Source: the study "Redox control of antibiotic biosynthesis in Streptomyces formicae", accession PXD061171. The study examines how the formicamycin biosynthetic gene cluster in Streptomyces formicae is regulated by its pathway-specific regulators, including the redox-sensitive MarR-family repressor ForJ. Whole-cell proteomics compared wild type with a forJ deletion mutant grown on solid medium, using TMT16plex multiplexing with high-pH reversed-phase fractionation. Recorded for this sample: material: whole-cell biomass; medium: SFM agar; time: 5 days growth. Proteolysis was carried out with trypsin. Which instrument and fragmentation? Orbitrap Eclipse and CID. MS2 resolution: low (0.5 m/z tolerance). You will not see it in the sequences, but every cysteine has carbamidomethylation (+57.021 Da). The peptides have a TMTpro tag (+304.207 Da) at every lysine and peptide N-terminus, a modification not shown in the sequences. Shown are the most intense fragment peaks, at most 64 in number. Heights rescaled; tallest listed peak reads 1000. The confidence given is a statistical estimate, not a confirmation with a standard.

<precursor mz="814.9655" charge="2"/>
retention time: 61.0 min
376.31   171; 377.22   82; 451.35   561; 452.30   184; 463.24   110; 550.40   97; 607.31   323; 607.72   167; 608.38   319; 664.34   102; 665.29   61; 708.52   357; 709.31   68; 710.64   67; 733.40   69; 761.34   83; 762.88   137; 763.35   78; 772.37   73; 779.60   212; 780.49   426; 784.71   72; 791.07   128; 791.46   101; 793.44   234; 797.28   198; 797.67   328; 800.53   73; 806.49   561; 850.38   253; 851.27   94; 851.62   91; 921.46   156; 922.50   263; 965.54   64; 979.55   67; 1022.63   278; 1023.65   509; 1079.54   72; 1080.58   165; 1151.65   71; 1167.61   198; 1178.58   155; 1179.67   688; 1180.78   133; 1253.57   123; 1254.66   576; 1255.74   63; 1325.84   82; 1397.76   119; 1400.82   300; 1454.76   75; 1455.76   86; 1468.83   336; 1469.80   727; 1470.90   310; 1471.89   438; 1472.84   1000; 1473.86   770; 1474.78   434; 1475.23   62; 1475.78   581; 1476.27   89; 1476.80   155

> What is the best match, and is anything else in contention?
ASGSGWATGVK - 99%

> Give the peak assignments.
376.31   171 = b1; 377.22   82 = unknown; 451.35   561 = y1; 452.30   184 = y1 iso1; 463.24   110 = b2; 550.40   97 = y2; 607.31   323 = b4 or y3; 607.72   167 = unknown; 608.38   319 = unknown; 664.34   102 = b5; 665.29   61 = unknown; 708.52   357 = y4; 709.31   68 = unknown; 710.64   67 = unknown; 733.40   69 = unknown; 761.34   83 = unknown; 762.88   137 = unknown; 763.35   78 = unknown; 772.37   73 = unknown; 779.60   212 = y5; 780.49   426 = unknown; 784.71   72 = unknown; 791.07   128 = unknown; 791.46   101 = unknown; 793.44   234 = unknown; 797.28   198 = unknown; 797.67   328 = unknown; 800.53   73 = unknown; 806.49   561 = unknown; 850.38   253 = b6; 851.27   94 = b6 iso1; 851.62   91 = unknown; 921.46   156 = b7; 922.50   263 = unknown; 965.54   64 = y6; 979.55   67 = unknown; 1022.63   278 = y7 or b8; 1023.65   509 = unknown; 1079.54   72 = b9; 1080.58   165 = unknown; 1151.65   71 = unknown; 1167.61   198 = unknown; 1178.58   155 = b10; 1179.67   688 = unknown; 1180.78   133 = unknown; 1253.57   123 = y10; 1254.66   576 = unknown; 1255.74   63 = unknown; 1325.84   82 = unknown; 1397.76   119 = unknown; 1400.82   300 = unknown; 1454.76   75 = unknown; 1455.76   86 = unknown; 1468.83   336 = unknown; 1469.80   727 = unknown; 1470.90   310 = unknown; 1471.89   438 = unknown; 1472.84   1000 = unknown; 1473.86   770 = unknown; 1474.78   434 = unknown; 1475.23   62 = unknown; 1475.78   581 = unknown; 1476.27   89 = unknown; 1476.80   155 = unknown

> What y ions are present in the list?
y1, y2, y4, y5, y6 and y10.